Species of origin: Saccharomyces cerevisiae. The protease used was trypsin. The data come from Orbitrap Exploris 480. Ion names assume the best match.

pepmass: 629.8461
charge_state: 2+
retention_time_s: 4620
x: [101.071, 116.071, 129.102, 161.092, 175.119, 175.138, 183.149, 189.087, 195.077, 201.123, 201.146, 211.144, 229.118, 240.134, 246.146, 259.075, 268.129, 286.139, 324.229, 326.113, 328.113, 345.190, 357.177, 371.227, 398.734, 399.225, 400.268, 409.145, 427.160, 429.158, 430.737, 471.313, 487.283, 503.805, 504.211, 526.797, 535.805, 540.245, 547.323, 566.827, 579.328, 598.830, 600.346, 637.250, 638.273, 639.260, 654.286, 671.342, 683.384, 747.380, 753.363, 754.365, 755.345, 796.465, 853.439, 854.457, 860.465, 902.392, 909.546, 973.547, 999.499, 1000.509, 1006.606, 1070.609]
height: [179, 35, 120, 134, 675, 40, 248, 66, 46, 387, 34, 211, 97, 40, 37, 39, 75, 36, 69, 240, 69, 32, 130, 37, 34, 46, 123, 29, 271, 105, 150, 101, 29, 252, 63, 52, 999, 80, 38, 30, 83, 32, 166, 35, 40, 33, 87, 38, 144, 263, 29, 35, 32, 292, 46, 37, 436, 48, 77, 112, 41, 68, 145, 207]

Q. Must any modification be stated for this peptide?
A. Yes. What should be reported: oxidation on M6.

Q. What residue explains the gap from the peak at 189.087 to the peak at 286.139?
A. The separation is 97.052, consistent with proline (P) at residue mass 97.053.

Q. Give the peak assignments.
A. y1 at 175.119; y3 at 400.268; y5 at 600.346; y6 at 747.380; y7 at 860.465; y7 2+ at 430.737; y8 at 973.547; y8 2+ at 487.283; y9 at 1070.609; y9 2+ at 535.805; y10 2+ at 579.328; b2 at 189.087; b3 at 286.139; b4 at 399.225; y6-CH4SO at 683.384; y7-CH4SO at 796.465; y7-CH4SO 2+ at 398.734; y8-CH4SO at 909.546; y9-CH4SO at 1006.606; y9-CH4SO 2+ at 503.805; y9-H2O 2+ at 526.797; y10-CH4SO 2+ at 547.323; b3-H2O at 268.129; a2 at 161.092; a4 at 371.227; int PI-CO at 183.149; int PI at 211.144; int PIL at 324.229; int PILM[Oxidation]EA at 671.342

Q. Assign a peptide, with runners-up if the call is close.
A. TSPILM[Oxidation]EAPKR
Match confidence: 0.99

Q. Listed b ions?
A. b2, b3 and b4.

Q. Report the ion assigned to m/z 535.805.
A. The peak at m/z 535.805 is y9 2+: the last 9 residues (PILMEAPKR), charge 2+.

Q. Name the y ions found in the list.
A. y1, y3, y5, y6, y7, y8, y9 and y10.